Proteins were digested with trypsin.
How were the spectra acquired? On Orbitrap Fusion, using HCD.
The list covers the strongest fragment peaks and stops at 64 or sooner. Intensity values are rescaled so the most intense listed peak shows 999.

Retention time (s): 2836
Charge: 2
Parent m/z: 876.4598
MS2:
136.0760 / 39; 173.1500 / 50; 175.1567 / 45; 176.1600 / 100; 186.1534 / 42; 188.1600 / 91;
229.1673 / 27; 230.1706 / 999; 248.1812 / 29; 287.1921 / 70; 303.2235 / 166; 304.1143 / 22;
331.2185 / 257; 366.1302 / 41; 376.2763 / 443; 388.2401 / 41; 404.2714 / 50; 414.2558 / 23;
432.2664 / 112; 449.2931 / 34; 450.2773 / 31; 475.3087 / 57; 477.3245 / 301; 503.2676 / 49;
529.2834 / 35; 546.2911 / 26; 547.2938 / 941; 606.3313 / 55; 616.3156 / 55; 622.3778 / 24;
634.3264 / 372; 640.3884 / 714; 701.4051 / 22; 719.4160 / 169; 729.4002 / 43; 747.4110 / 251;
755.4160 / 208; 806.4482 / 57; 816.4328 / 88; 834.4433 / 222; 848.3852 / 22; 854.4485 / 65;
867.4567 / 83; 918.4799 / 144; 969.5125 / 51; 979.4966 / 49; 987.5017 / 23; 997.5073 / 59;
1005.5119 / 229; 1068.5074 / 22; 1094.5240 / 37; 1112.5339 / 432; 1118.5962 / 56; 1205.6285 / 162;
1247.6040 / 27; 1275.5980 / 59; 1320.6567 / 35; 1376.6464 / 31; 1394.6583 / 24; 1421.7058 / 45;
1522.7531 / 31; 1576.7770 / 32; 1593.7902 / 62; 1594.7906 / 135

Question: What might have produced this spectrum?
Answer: (+229.16)-TTDSLSYDYTK(+229.16) (99%)

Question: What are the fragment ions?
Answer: 136.0760 is imm(Y), 230.1706 is intact tag, 303.2235 is a1, 304.1143 is int TDS, 331.2185 is b1, 366.1302 is int SYD, 376.2763 is y1, 404.2714 is a2, 414.2558 is b2-H2O, 432.2664 is b2, 477.3245 is y2, 529.2834 is b3-H2O, 547.2938 is b3, 606.3313 is a4, 616.3156 is b4-H2O, 622.3778 is y3-H2O, 634.3264 is b4, 640.3884 is y3, 719.4160 is a5, 729.4002 is b5-H2O, 747.4110 is b5, 755.4160 is y4, 806.4482 is a6, 816.4328 is b6-H2O, 834.4433 is b6, 867.4567 is parent-H2O²⁺, 918.4799 is y5, 969.5125 is a7, 979.4966 is b7-H2O, 987.5017 is y6-H2O, 997.5073 is b7, 1005.5119 is y6, 1094.5240 is b8-H2O, 1112.5339 is b8, 1118.5962 is y7, 1205.6285 is y8, 1247.6040 is a9, 1275.5980 is b9, 1320.6567 is y9, 1376.6464 is b10, 1421.7058 is y10

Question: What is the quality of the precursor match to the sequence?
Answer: The error is +1.1 ppm, given a calculated m/z of 876.4588.

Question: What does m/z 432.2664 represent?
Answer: The ion b2 accounts for m/z 432.2664: the first 2 residues (TT), charge 1+.

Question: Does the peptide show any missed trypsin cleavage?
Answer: No.

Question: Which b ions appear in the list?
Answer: b1, b2, b3, b4, b5, b6, b7, b8, b9 and b10.